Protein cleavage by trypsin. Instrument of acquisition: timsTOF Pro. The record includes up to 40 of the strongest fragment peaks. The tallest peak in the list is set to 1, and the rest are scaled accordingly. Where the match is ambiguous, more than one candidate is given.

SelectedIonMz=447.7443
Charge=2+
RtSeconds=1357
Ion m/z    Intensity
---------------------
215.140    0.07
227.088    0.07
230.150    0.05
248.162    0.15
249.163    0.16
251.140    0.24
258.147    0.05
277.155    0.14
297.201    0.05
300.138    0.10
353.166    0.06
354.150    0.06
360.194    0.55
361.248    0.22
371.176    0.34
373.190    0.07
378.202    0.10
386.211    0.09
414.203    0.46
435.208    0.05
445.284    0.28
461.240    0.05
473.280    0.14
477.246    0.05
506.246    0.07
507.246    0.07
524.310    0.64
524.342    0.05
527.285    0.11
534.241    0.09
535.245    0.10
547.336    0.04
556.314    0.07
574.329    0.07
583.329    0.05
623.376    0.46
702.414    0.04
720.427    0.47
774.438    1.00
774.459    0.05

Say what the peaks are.
248.162 is y2 +TK | 361.248 is y3 +I | 524.310 is y4 +Y | 623.376 is y5 +V | 720.427 is y6 +P | 371.176 is b3 +C(+71.04)PV | 534.241 is b4 +Y | 230.150 is y2-H2O | 702.414 is y6-H2O | 353.166 is b3-H2O | 506.246 is a4 | 360.194 is internal-PVY | 378.202 is internal-YIT | 473.280 is internal-PVYI | 574.329 is internal-PVYIT

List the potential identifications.
C(+71.04)PVYITK
Probability correct: 99%